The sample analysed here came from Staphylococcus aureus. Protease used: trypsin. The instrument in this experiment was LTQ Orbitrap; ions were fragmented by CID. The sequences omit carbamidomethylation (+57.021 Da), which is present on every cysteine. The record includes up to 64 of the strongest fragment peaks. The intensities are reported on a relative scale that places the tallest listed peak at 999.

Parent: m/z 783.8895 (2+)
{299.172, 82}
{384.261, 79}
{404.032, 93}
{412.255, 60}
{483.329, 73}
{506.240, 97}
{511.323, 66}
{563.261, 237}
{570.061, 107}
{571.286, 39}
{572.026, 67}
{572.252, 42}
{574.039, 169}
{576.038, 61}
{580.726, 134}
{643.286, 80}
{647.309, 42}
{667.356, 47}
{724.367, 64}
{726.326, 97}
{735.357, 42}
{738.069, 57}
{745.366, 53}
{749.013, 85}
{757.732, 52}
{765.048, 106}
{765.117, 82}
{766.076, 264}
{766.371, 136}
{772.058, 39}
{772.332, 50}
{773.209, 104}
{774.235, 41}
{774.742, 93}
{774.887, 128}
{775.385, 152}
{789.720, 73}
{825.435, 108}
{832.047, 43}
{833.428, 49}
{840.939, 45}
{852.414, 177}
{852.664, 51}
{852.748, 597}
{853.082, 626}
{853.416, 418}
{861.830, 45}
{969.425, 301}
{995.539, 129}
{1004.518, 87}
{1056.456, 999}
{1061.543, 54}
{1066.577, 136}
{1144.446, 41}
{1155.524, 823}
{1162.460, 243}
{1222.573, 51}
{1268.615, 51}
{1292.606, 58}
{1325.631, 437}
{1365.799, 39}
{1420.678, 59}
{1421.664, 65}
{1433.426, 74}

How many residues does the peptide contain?
Length: 14 residues.

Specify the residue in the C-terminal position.
It is lysine (K).

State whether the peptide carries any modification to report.
Nope.

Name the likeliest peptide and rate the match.
LQGIVSWGYGCAQK
ID confidence: very strong, 99%
Runners-up: none in contention

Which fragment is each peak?
299.172 b3, 384.261 a4, 412.255 b4, 483.329 a5, 506.240 y4, 511.323 b5, 563.261 y5, 726.326 y6, 774.887 precursor-18^2, 775.385 precursor-17^2, 969.425 y8, 1004.518 b9, 1056.456 y9, 1061.543 b10, 1155.524 y10, 1268.615 y11, 1292.606 b12, 1325.631 y12, 1420.678 b13

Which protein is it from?
Anionic trypsin (Q29463, Bos taurus), residues 210 to 223 (shared; other genes: 1).

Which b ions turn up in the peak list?
b3, b4, b5, b9, b10, b12 and b13.

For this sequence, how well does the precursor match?
Calculated m/z: 783.8903; error: -1.0 ppm.